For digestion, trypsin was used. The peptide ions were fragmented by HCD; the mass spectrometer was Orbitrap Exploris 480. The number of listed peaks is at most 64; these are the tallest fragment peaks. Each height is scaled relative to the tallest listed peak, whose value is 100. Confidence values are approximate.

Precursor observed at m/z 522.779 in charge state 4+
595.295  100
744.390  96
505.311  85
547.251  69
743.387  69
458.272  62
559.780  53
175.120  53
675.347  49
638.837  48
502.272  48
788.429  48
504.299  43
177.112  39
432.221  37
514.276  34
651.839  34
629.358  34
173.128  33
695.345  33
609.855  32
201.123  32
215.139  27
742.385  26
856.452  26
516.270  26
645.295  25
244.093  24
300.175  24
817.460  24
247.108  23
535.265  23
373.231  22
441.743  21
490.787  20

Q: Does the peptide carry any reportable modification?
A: No.

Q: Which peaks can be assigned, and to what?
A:
175.120: y1
432.221: y4
547.251: y5
559.780: y10^2+
595.295: y11^2+
651.839: y12^2+
675.347: y6
695.345: y13^2+
743.387: y14-NH3^2+
788.429: y7

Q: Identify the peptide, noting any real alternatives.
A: QSLKELSLASNELKDEGAR - 99%

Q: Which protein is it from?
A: Ribonuclease inhibitor (Rnh1, Q91VI7), residues 279 to 297.

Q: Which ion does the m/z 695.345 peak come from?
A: Assignment for m/z 695.345: y13^2+, i.e. the last 13 residues (SLASNELKDEGAR), charge 2+.

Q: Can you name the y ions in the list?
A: y1, y4, y5, y6, y7, y10, y11, y12 and y13.